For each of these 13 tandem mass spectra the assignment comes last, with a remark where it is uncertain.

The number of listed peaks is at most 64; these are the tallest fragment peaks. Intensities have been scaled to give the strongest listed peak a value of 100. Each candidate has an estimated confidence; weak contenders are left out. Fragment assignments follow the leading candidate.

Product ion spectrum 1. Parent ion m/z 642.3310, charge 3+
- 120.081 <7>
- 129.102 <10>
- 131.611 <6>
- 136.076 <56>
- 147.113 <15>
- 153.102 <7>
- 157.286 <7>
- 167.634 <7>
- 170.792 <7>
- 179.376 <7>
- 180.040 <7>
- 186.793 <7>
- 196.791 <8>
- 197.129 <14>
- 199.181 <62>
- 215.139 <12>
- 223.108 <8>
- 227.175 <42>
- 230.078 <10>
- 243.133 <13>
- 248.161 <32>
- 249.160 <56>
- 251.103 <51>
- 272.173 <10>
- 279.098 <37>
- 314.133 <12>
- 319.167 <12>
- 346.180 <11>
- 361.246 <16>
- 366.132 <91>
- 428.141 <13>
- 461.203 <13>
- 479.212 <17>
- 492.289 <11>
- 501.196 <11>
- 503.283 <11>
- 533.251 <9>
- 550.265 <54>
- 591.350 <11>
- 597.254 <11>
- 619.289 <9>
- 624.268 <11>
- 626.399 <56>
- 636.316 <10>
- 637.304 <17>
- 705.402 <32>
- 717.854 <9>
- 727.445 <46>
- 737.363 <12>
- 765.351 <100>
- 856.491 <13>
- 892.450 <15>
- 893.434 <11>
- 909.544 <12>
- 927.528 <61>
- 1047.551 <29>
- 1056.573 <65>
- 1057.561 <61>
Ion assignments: y1 +K 147.113; y2 +T 248.161; y3 +I 361.246; y4 +M 492.289; y5 +V 591.350; y6 +N 705.402; y9 +DNL 1047.551; b4 550.265; b5 +S 637.304; b6 +Q 765.351; y1-18 129.102; b5-18 619.289; a6 737.363; internal-MIT 346.180; immonium Y 136.076
Likeliest peptide: RTYESQIDNLNVMITK
Confidence: high
PTMs: none
Molecular formula: C82H137N23O28S

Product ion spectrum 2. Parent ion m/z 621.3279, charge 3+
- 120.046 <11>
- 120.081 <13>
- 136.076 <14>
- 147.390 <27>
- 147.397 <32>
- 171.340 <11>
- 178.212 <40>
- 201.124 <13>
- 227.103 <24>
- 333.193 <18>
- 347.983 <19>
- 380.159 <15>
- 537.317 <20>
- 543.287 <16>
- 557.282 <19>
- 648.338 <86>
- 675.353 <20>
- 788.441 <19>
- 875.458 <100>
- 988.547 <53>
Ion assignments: y2 +WK 333.193; y5 +NDL 675.353; y6 +I 788.441; y7 +S 875.458; y8 +L 988.547; b5 648.338; y4-18 543.287; internal-LS 201.124; internal-PE 227.103; immonium Y 136.076
Likeliest peptide: KEYVQPELSINDLWK
Confidence: fairly high
PTMs: none
Molecular formula: C86H132N20O26

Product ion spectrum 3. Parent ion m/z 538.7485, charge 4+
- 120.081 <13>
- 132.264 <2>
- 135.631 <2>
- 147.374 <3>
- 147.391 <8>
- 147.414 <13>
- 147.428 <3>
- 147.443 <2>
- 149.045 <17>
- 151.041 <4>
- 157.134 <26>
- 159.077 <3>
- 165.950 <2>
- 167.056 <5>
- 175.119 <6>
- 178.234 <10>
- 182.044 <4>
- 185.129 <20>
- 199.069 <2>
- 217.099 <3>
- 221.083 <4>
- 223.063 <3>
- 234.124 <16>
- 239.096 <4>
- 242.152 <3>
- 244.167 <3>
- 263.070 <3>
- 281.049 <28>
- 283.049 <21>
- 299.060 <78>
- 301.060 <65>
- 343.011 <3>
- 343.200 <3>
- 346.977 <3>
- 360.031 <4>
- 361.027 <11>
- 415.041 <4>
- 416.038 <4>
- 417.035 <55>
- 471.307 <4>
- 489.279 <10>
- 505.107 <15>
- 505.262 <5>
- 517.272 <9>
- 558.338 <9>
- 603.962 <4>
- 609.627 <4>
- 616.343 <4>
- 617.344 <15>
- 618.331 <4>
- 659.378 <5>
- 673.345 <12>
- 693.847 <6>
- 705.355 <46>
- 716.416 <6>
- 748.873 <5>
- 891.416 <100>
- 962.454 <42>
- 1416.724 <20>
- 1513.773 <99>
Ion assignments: y2 +PK 244.167; y4 +AR 471.307; y5 +S 558.338; y6 +T 659.378; y13^2 673.345; y14 +A 1416.724; y15 +P 1513.773; y15^3 505.262; y15-17^2 748.873; a2 234.124; immonium F 120.081
Likeliest peptide: NFDDM[Oxidation]PASRPGSSDTSARPK
Confidence: fairly high
PTMs: oxidation on M5
Molecular formula: C87H138N28O34S

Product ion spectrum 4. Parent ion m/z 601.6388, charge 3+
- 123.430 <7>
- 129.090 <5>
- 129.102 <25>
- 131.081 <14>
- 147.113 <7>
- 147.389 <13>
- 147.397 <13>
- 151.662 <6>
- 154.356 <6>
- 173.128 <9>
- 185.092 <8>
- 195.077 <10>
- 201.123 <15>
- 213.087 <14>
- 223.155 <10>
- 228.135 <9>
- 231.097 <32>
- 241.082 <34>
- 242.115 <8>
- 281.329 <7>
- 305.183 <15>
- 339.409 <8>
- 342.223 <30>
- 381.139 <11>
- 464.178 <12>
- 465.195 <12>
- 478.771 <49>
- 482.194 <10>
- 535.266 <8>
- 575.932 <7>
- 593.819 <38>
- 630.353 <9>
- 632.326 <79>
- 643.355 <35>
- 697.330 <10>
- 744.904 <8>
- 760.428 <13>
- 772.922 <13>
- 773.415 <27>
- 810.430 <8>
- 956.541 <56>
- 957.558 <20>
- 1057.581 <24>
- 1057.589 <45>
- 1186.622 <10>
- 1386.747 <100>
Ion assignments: y1 +K 147.113; y3 +AS 305.183; y5 +TE 535.266; y6 +P 632.326; y7 +K 760.428; y9 +PV 956.541; y9^2 478.771; y10 +T 1057.589; y11 +E 1186.622; y11^2 593.819; y12^2 +V 643.355; y13 +T 1386.747; y15^2 +GT 772.922; y1-18 129.102; b2-18 241.082; a2 231.097; internal-TV-28 173.128; internal-TV 201.123
Likeliest peptide: EEGTTVETPVKPTEASK
Confidence: high
PTMs: none
Molecular formula: C76H127N19O31

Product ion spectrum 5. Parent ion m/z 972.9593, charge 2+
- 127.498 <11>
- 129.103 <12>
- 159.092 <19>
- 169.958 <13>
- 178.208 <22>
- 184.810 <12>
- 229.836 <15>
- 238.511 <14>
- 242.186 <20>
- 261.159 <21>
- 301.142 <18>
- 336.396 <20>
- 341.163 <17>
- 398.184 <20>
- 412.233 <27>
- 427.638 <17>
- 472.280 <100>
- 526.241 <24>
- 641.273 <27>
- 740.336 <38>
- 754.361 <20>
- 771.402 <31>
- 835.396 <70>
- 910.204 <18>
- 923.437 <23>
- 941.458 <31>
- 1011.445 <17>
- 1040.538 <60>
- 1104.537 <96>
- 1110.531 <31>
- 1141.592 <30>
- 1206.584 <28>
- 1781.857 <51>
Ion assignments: y7 835.396; y10 +PTA 1104.537; y17^2 923.437; b7 740.336; b11 1110.531; y1-18 129.103; y7-64 771.402; y10-64 1040.538; y11-64 1141.592; y17-64 1781.857; internal-PGW 341.163; internal-PGWG 398.184; internal-PGWGQ 526.241; internal-PGWGQD 641.273; immonium W 159.092
Likeliest peptide: VPGWGQDTPTAPTQNTM[Oxidation]K
Confidence: low

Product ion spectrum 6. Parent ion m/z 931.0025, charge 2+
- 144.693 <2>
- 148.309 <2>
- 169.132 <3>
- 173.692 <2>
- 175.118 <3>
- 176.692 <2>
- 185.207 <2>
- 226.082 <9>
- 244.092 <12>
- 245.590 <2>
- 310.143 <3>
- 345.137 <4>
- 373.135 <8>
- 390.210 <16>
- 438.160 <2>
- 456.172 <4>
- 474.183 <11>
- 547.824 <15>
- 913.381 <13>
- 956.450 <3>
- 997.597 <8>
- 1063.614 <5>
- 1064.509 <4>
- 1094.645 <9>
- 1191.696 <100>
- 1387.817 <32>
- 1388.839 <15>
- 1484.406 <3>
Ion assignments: y8 997.597; y9 +P 1094.645; y9^2 547.824; y10 +P 1191.696; y12 +PV 1387.817; b2 +[Acetyl]-SN 244.092; b3 +E 373.135; b4 +T 474.183; b2-18 226.082; b4-18 456.172; a3 345.137
Likeliest peptide: [Acetyl]-SNETPVPPPVLWAQRK
Confidence: fairly high
PTMs: acetylation on the N-terminus
Molecular formula: C85H133N23O24

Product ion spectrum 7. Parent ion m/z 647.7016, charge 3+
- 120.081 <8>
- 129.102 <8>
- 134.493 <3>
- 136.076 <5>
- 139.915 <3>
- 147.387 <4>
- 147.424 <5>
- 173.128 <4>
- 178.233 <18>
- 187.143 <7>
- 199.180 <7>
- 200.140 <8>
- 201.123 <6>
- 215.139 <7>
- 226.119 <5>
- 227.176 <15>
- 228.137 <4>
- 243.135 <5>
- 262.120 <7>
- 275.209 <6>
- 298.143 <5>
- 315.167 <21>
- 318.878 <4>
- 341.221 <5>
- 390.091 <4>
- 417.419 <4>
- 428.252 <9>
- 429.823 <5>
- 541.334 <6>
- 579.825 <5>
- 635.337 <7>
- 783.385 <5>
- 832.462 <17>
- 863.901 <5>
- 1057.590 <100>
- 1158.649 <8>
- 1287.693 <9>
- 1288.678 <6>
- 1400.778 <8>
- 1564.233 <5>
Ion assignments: y2 +KK 275.209; y9 1057.590; y10 +T 1158.649; y10^2 579.825; y11 +E 1287.693; y12 +L 1400.778; b2 +LS 201.123; b3 +N 315.167; b4 +L 428.252; b5 +L 541.334; y1-18 129.102; y11-18^2 635.337; b3-17 298.143; a2 173.128; internal-LL-28 199.180; internal-NL-28 200.140; internal-LE-28 215.139; internal-PQ 226.119; internal-LL 227.176; internal-NL 228.137; internal-LE 243.135; internal-NLL 341.221
Likeliest peptide: LSNLLLETPQTEDLVKK
Confidence: high
PTMs: none
Molecular formula: C86H149N21O29

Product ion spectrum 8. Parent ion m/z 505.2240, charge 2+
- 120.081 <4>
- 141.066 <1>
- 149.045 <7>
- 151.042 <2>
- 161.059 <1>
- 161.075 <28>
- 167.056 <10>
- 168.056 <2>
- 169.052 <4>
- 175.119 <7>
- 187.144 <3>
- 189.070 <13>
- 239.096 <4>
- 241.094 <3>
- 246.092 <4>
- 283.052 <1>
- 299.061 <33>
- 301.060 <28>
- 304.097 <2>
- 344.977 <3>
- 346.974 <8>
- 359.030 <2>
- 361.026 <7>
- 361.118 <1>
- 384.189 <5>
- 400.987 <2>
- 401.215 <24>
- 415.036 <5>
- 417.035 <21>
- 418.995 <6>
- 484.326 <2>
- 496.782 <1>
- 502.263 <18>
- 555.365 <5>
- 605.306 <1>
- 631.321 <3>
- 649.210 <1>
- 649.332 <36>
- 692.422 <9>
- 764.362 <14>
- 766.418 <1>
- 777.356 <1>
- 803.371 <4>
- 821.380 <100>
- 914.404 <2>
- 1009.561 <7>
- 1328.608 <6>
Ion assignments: y1 +R 175.119; y3 +PE 401.215; y4 +T 502.263; y5 +F 649.332; y6 +D 764.362; y7 +G 821.380; b2 +GM 189.070; b3 +G 246.092; b4 +D 361.118; y3-17 384.189; y5-18 631.321; y7-18 803.371; a2 161.075; internal-MGD 304.097; immonium F 120.081
Likeliest peptide: GMGDFTPER
Confidence: high
PTMs: none
Molecular formula: C42H64N12O15S

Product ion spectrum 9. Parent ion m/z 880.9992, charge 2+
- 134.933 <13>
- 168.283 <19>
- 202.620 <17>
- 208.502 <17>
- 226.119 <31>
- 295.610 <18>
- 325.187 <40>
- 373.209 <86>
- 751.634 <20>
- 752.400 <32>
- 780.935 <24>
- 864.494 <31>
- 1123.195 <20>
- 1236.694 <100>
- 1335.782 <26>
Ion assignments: y3 +PEK 373.209; y11 1236.694; y12 +V 1335.782; y14^2 +PQ 780.935; internal-PQ 226.119; internal-PQV 325.187
Likeliest peptide: LSPQVPKPTVNNIPEK
Confidence: fairly high
PTMs: none
Molecular formula: C79H133N21O24

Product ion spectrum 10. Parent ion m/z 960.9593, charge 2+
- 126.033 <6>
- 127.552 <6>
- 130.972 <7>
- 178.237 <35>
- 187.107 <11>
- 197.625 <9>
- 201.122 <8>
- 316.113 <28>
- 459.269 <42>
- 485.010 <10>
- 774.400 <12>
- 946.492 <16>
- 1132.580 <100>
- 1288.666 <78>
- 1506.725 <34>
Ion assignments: y4 459.269; y7 +SLD 774.400; y9 +TA 946.492; y10 +W 1132.580; y12 +GV 1288.666; y14 +SM 1506.725; b3 +AED 316.113; internal-VS 187.107; internal-SL 201.122
Likeliest peptide: AEDVSMGVWTASLDGINR
Confidence: fairly high
PTMs: none
Molecular formula: C81H129N23O29S

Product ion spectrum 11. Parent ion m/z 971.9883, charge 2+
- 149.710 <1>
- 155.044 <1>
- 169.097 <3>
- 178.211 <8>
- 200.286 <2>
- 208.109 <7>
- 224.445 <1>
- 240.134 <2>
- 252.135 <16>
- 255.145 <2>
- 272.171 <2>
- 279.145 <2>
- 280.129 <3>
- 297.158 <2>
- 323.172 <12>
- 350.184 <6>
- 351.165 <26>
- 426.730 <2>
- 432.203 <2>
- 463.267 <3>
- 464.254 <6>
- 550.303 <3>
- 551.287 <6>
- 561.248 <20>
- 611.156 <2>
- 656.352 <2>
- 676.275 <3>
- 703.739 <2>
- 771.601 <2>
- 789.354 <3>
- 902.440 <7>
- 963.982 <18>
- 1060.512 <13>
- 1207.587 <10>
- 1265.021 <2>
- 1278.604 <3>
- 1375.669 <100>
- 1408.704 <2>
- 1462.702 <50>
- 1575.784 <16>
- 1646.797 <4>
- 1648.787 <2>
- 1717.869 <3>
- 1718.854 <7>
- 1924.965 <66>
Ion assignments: y2 +PR 272.171; y3 +C[Carbamidomethyl] 432.203; y4 +E 561.248; y5 +D 676.275; y6 +L 789.354; y7 +L 902.440; y9 +SA 1060.512; y10 +F 1207.587; y11 +A 1278.604; y12 +P 1375.669; y13 +S 1462.702; y14 +L 1575.784; y15 +A 1646.797; y16 +A 1717.869; b3 +QPA 297.158; y2-17 255.145; b2-18 208.109; b3-18 279.145; b3-17 280.129; b4-18 350.184; b4-17 351.165; b5-18 463.267; b5-17 464.254; b6-18 550.303; b6-17 551.287; internal-PA 169.097; internal-PAA 240.134
Likeliest peptide: QPAALSPAFSALLDEC[Carbamidomethyl]PR
Confidence: high
PTMs: carbamidomethylation on C16
Molecular formula: C85H135N23O27S

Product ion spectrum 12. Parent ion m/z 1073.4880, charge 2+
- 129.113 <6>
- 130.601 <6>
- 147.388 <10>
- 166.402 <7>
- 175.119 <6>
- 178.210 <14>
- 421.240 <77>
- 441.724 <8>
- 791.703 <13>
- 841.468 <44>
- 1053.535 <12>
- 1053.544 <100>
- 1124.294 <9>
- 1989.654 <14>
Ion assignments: y1 +R 175.119; y7 841.468; y9 +PD 1053.544; immonium R 129.113
Likeliest peptide: [Gln->pyro-Glu]-QDSTESTVFDPDPANVERR
Confidence: low

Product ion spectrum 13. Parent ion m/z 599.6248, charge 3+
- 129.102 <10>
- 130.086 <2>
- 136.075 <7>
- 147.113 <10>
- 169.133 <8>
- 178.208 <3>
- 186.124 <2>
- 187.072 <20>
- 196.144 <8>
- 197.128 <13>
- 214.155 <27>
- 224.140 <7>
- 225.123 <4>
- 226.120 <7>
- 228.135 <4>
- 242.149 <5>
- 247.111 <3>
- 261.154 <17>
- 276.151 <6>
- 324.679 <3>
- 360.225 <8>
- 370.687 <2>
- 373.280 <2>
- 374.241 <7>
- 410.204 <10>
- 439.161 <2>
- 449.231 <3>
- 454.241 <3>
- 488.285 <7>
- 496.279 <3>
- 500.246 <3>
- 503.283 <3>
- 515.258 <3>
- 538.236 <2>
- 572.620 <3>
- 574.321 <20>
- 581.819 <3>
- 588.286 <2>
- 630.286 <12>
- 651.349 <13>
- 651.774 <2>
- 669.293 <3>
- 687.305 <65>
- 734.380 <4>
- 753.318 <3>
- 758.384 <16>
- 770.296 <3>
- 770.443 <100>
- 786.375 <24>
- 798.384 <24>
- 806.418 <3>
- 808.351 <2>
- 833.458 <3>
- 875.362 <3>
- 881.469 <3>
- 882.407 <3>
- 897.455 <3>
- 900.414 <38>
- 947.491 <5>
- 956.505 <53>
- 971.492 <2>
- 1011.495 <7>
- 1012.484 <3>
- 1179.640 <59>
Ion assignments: y1 +K 147.113; y2 +N 261.154; y3 +V 360.225; y4 +Q 488.285; y5 +Y 651.349; y6 +M[Oxidation] 798.384; y7 +V 897.455; y7^2 449.231; y8 +N 1011.495; b5 515.258; b6 +D 630.286; b7 +G 687.305; b8 +V 786.375; b9 +N 900.414; b10^2 +V 500.246; y1-18 129.102; y1-17 130.086; y6-64 734.380; y7-64 833.458; y8-64 947.491; b7-18 669.293; b9-18 882.407; a8 758.384; internal-VM[Oxidation]YQ 538.236; immonium Y 136.075
Likeliest peptide: ERASADGVNVM[Oxidation]YQVNK
Confidence: high
PTMs: oxidation on M11
Molecular formula: C74H121N23O27S

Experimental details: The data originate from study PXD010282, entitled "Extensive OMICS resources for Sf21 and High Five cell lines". Organisms in this study: Spodoptera frugiperda and Trichoplusia ni. The protease used was trypsin. The peak lists were processed by MaxQuant, which moves fragments of known charge to their 1+ m/z.